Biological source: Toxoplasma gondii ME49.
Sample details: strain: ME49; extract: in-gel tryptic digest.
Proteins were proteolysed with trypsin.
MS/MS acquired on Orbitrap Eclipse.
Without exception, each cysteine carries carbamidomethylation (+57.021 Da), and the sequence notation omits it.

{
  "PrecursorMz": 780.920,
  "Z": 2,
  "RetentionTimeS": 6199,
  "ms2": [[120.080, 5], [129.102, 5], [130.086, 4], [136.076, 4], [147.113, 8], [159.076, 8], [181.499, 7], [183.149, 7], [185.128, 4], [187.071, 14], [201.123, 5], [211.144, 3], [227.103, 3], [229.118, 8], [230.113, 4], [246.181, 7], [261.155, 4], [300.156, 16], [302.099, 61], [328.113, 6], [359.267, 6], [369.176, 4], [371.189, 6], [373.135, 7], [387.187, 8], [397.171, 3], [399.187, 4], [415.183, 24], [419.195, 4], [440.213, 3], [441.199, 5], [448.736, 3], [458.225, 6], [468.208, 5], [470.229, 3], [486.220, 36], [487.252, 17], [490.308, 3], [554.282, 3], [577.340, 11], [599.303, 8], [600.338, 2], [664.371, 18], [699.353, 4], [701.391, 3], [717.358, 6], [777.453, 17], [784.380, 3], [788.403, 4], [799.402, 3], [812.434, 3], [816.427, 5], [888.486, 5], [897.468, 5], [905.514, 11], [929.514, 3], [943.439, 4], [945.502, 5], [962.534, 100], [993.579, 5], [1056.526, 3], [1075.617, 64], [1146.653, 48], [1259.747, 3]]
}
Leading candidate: DADLALGQLSSMLVK, 0.99
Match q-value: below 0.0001 | Measured neutral mass: 1559.825 Da | Stretches of unproven order: D1-A2
Explained peaks:
y1 +K 147.113
y2 +V 246.181
y3 +L 359.267
y4 +M 490.308
y5 +S 577.340
y6 +S 664.371
y7 +L 777.453
y8 +Q 905.514
y9 +G 962.534
y10 +L 1075.617
y11 +A 1146.653
y12 +L 1259.747
b2 +DA 187.071
b3 +D 302.099
b4 +L 415.183
b5 +A 486.220
b6 +L 599.303
b8 +GQ 784.380
b9 +L 897.468
y1-H2O 129.102
y1-NH3 130.086
y8-NH3 888.486
y9-NH3 945.502
b4-H2O 397.171
b5-H2O 468.208
a2 159.076
a4 387.187
a5 458.225
internal LA 185.128
internal LS 201.123
internal DL 229.118
internal ADL 300.156
internal LSSM 419.195